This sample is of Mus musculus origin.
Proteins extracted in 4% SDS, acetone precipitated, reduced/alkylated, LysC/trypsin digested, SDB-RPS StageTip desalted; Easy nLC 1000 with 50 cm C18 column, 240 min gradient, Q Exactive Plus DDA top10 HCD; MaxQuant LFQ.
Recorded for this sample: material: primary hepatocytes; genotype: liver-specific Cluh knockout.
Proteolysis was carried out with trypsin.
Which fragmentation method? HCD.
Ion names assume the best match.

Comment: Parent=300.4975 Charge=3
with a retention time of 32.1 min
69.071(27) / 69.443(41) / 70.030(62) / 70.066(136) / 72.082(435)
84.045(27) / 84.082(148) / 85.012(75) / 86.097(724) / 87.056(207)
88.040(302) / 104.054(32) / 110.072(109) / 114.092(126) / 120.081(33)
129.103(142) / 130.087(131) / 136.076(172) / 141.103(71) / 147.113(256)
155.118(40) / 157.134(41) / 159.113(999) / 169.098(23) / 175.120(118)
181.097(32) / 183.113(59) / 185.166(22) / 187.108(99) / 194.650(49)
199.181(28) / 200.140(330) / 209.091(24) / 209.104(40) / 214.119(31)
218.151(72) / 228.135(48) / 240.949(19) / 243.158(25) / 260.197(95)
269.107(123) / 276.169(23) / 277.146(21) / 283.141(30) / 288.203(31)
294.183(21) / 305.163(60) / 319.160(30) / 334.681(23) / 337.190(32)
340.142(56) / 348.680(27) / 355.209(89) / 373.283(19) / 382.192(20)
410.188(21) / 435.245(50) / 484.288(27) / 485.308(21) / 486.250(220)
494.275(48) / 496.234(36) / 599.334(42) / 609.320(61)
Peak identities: Imm-V 72.082 | Imm-K-NH3 84.082 | Imm-L/I 86.097 | Imm-N 87.056 | Imm-M 104.054 | Imm-H 110.072 | y1-H2O 129.103 | y1-NH3 130.087 | y1 147.113 | a2 159.113 | b2-H2O 169.098 | b2 187.108 | y2-H2O 200.140 | int(HA) 209.104 | int(VN) 214.119 | y2 218.151 | int(NI) 228.135 | int(MH) 269.107 | b3-H2O 283.141 | int(MHA) 340.142 | y6-NH3^2+ 348.680 | y3 355.209 | int(IMH) 382.192 | y4 486.250 | int(NIMH) 496.234 | y5 599.334
Proposed peptide: SVNIMHAK
Confidence: 0.99
Close rivals: none found
Chemical formula: C38H66N12O11S
Calculated mass: 898.4695 Da
Precursor error: +1.3 ppm
Explained intensity: 68%